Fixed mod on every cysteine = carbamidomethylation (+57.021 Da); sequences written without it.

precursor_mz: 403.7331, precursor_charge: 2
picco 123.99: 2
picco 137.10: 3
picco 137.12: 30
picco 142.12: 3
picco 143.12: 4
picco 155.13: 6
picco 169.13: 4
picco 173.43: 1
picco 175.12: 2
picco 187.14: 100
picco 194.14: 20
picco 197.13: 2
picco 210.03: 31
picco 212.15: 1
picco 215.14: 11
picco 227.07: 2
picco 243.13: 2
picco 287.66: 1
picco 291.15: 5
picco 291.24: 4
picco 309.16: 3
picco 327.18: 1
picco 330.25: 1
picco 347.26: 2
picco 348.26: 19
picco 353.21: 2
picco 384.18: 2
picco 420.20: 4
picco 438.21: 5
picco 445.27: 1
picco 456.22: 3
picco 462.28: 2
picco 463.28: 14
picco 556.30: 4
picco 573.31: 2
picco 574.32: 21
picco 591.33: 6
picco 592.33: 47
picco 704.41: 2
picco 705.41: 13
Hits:
1. TLEDGK[Label:13C(6)15N(2)]K[Label:13C(6)15N(2)] 0.99
Modified residues: a heavy SILAC label on K6 and a heavy SILAC label on K7
Formula: C21[13C]12H59N5[15N]4O13
Theoretical neutral mass: 805.4516 Da
Precursor mass error: +0.0 ppm
Matched intensity: 78%
Backbone bonds with an ion: 6 of 6
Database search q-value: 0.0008
Neutral mass: 805.452 Da
Residues the ladder does not order: none
Annotated peaks:
ion	m/z
a2	187.14
y5	592.33
y1-H2O	137.12
y5-H2O	574.32
GK[Label:13C(6)15N(2)] internal	194.14
y3	348.26
y4	463.28
y6	705.41
b2	215.14
y1	155.13
EDGK[Label:13C(6)15N(2)] internal	438.21
y2	291.24
DGK[Label:13C(6)15N(2)] internal	309.16
y6^2	353.21
LE internal	243.13
b2-H2O	197.13
y3-H2O	330.25
y4-H2O	445.27
y5-H2O^2	287.66

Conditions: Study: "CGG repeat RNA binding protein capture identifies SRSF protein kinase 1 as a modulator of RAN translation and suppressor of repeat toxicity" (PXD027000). Source species: Homo sapiens. Sample details: strain: HEK293T; material: cells; extract: FLAG pull-down of PP7-tagged RNA. Proteins were subjected to digestion with trypsin. Spectra were acquired by HCD fragmentation; the instrument was Orbitrap Fusion.